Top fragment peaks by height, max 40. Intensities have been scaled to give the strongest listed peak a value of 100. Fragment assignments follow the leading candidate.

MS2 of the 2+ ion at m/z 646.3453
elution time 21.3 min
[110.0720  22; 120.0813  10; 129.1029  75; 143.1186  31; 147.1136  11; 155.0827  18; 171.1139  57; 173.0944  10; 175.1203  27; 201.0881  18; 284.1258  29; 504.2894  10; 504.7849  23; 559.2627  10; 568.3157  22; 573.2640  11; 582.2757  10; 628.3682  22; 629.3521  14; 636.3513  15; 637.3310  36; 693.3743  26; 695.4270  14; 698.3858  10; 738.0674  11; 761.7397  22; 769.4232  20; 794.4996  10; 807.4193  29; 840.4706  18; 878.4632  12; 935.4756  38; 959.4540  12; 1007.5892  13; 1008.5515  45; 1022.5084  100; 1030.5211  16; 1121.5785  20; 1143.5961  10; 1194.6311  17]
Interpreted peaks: y_1 +R = 175.12 | y_5 = 636.35 | y_6 +G = 693.37 | y_7 +N = 807.42 | y_8 +A = 878.46 | y_9 +G = 935.48 | y_10 +S = 1022.51 | y_11 +V = 1121.58 | b_2 +VA = 171.11 | a_2 = 143.12 | F immonium = 120.08
Assignment: VAVSGANGFLNSR (confidence 99%)
Modified residues: none
Elemental formula: C55H90N18O18
Calculated mass: 1290.6680 Da
Mass error: +6.2 ppm
Bond coverage: 8 of 12
Protein match: dTDP-4-dehydrorhamnose reductase (DEACI_0750, A0A8S0X3H7)
Protein positions: 6-18
Order not fixed by the main ion series: V1-A2, F9-S12

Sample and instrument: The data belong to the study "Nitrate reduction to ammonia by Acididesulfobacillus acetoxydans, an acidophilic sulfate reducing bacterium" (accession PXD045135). The sample was taken from Acididesulfobacillus acetoxydans. Sample conditions: strain: DSM 29876; material: cells; medium: anoxic basal medium with glycerol and yeast extract; time: mid-exponential phase; treatment: sulfate as electron acceptor (20 mM sulfate). Cleavage enzyme: trypsin. Measured on Orbitrap Exploris 480 (HCD).